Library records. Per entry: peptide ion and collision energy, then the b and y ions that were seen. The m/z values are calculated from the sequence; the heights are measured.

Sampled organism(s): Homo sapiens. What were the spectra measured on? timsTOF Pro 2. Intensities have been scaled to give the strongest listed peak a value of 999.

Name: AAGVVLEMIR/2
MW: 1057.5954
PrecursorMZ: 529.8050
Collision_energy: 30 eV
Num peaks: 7
398.240 243 b5
419.243 193 y3
548.286 453 y4
661.370 999 y5
760.439 604 y6
916.528 613 y8
987.566 327 y9

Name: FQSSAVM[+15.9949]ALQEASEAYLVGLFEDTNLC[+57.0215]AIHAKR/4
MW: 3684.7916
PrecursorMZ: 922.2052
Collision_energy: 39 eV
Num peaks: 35
363.166 924 b3
374.251 290 y3
428.235 268 y7²⁺
450.198 140 b4
511.310 118 y4
521.235 150 b5
592.322 419 y10²⁺
620.304 870 b6
649.835 806 y11²⁺
695.431 494 y6
714.357 569 y12²⁺
767.339 258 b7
787.891 956 y13²⁺
838.376 397 b8
844.433 107 y14²⁺
855.462 129 y7
872.944 816 y15²⁺
922.478 999 y16²⁺
951.460 505 b9
968.546 548 y8
979.020 473 y17²⁺
1060.552 537 y18²⁺
1079.519 537 b10
1082.589 107 y9
1096.070 462 y19²⁺
1160.591 279 y20²⁺
1183.636 247 y10
1204.107 354 y21²⁺
1208.562 247 b11
1239.626 258 y22²⁺
1279.599 107 b12
1304.147 268 y23²⁺
1368.177 515 y24²⁺
1424.719 118 y25²⁺
1574.774 247 y13

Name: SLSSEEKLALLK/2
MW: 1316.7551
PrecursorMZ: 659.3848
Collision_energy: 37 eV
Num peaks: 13
260.197 818 y2
373.281 584 y3
444.318 337 y4
504.230 726 b5
557.402 739 y5
685.497 272 y6
761.368 467 b7
814.540 156 y7
943.582 143 y8
945.489 584 b9
1030.614 999 y9
1058.573 285 b10
1117.646 324 y10

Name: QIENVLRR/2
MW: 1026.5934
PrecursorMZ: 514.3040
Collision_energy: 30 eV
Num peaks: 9
242.150 687 b2
444.304 583 y3
485.235 562 b4
543.373 208 y4
584.304 603 b5
657.415 999 y5
697.388 978 b6
786.458 728 y6
853.489 208 b7

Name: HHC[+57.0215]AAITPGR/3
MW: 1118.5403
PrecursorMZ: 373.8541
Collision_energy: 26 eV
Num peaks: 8
275.125 161 b2
329.193 999 y3
430.241 552 y4
435.156 168 b3
506.193 84 b4
543.325 140 y5
577.230 440 b5
690.314 175 b6

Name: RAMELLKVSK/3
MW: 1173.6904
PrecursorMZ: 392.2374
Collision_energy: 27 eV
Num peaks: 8
234.145 381 y2
333.213 329 y3
359.186 592 b3
471.284 447 b8²⁺
488.229 999 b4
574.392 131 y5
601.313 500 b5
714.397 657 b6

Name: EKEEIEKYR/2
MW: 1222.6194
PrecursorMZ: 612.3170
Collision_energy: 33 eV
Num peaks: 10
338.182 285 y2
387.187 327 b3
466.277 663 y3
516.230 353 b4
595.320 999 y4
629.314 571 b5
708.404 873 y5
837.446 772 y6
966.489 881 y7
1094.584 101 y8

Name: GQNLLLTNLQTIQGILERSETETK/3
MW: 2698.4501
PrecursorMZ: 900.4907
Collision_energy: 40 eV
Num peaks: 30
300.130 444 b3
413.214 461 b4
425.717 196 y7²⁺
478.251 85 y4
526.298 999 b5
546.780 102 y9²⁺
603.322 495 y10²⁺
631.833 111 y11²⁺
639.382 393 b6
694.325 418 y6
695.862 273 y12²⁺
740.430 461 b7
752.404 435 y13²⁺
802.928 427 y14²⁺
850.427 102 y7
854.473 94 b8
866.957 427 y15²⁺
923.499 290 y16²⁺
980.521 478 y17²⁺
1031.045 546 y18²⁺
1087.587 658 y19²⁺
1092.553 538 y9
1111.611 521 b20²⁺
1144.129 751 y20²⁺
1162.134 435 b21²⁺
1200.671 230 y21²⁺
1257.692 572 y22²⁺
1262.659 248 y11
1390.717 128 y12
1604.849 299 y14

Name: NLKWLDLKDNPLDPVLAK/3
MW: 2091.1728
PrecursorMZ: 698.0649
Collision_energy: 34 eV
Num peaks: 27
331.234 266 y3
356.229 122 b3
426.763 433 y8²⁺
430.302 300 y4
483.785 500 y9²⁺
527.355 999 y5
542.309 394 b4
563.816 172 b9²⁺
605.346 133 y11²⁺
620.838 411 b10²⁺
642.382 139 y6
655.393 61 b5
661.888 166 y12²⁺
669.364 244 b11²⁺
719.401 211 y13²⁺
755.466 139 y7
770.420 72 b6
775.943 172 y14²⁺
783.420 222 b13²⁺
852.519 266 y8
868.983 233 y15²⁺
881.480 55 b15²⁺
883.504 122 b7
933.030 272 y16²⁺
966.562 55 y9
1011.599 216 b8
1081.589 377 y10

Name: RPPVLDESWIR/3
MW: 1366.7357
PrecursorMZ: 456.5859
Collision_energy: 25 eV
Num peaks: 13
254.161 357 b2
288.203 285 y2
351.214 357 b3
450.282 999 b4
474.282 441 y3
561.314 344 y4
563.366 311 b5
678.393 214 b6
690.357 532 y5
805.384 350 y6
807.436 305 b7
894.468 175 b8
918.468 324 y7

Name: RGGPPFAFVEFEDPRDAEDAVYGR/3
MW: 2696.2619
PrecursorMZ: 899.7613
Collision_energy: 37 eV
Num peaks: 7
565.309 144 y5
576.276 999 y10²⁺
624.802 554 y11²⁺
830.431 650 b8
1066.987 710 b19²⁺
1117.013 120 y19²⁺
1449.680 277 b13